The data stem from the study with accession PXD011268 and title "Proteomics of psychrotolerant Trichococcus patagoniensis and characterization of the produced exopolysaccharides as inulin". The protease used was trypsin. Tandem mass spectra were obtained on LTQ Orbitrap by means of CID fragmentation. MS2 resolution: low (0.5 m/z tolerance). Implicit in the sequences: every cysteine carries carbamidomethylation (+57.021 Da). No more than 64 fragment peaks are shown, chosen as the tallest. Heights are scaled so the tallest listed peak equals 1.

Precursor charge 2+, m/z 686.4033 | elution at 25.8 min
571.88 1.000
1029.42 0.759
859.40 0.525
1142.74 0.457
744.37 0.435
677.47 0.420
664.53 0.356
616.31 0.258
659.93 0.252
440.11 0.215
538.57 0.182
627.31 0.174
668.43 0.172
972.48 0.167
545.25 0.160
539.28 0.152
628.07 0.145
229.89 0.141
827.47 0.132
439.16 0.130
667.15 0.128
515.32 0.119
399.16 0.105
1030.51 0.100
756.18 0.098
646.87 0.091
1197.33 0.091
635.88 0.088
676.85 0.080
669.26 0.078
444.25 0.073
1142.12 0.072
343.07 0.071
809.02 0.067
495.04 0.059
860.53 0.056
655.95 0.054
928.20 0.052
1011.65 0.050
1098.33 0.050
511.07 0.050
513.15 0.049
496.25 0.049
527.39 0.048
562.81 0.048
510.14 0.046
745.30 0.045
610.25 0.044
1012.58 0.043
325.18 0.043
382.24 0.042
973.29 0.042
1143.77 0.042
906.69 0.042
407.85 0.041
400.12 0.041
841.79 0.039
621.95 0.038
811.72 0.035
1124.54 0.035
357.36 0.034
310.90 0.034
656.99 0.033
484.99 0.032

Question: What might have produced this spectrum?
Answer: TQLGLDKATGLVR (prob. 0.99)

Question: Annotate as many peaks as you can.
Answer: 444.25 is y4 | 545.25 is y5 | 616.31 is y6 | 744.37 is y7 | 859.40 is y8 | 972.48 is y9 | 1029.42 is y10 | 515.32 is y10 2+ | 1142.74 is y11 | 571.88 is y11 2+ | 635.88 is y12 2+ | 229.89 is b2 | 343.07 is b3 | 513.15 is b5 | 756.18 is b7 | 827.47 is b8 | 1098.33 is b11 | 1124.54 is y11-H2O | 325.18 is b3-H2O | 382.24 is b4-H2O | 610.25 is b6-H2O | 677.47 is parent-H2O 2+ | 745.30 is y7 M+1 | 860.53 is y8 M+1 | 973.29 is y9 M+1 | 1030.51 is y10 M+1 | 1143.77 is y11 M+1

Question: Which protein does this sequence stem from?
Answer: Ribosome-binding factor A (rbfA, A0A2T5IK95), residues 64 to 76.

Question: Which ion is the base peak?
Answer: Identity of m/z 571.88: y11 2+ - the last 11 residues (LGLDKATGLVR), charge 2+.

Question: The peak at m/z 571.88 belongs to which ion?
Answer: m/z 571.88 is identified as y11 2+, representing the last 11 residues (LGLDKATGLVR), charge 2+.